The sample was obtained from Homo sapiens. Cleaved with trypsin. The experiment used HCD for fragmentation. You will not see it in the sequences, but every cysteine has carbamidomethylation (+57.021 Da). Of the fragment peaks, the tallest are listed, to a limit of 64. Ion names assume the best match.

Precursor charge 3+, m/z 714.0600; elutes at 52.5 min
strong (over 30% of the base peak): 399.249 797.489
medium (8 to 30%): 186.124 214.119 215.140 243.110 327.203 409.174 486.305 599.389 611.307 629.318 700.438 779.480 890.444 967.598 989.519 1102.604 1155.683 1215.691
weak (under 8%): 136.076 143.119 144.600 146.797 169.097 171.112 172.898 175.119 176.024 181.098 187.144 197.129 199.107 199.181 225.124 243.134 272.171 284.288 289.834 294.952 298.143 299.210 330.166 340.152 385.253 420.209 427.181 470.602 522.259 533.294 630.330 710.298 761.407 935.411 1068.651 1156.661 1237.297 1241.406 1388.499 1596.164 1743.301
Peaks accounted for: 175.119 = y1; 272.171 = y2; 385.253 = y3; 486.305 = y4; 599.389 = y5; 700.438 = y6; 797.489 = y7; 399.249 = y7²⁺; 967.598 = y9; 1068.651 = y10; 1155.683 = y11; 243.134 = b2; 629.318 = b6; 779.480 = y7-H2O; 225.124 = b2-H2O; 340.152 = b3-H2O; 427.181 = b4-H2O; 611.307 = b6-H2O; 215.140 = a2; 330.166 = a3; 143.119 = GL-CO internal; 171.112 = GL internal; 181.098 = PT-H2O internal; 199.107 = PT internal; 243.110 = NQ internal
First choice: ELDSLALNQSTGLPTLTLPR via the M+1 peak
Certainty: 55%
Alternative assignments: ELDSLALN(deam)QSTGLPTLTLPR, 20%; ELDSLALNQ(deam)STGLPTLTLPR, 10%
Precursor neutral mass: 2139.158 Da (M+1 peak)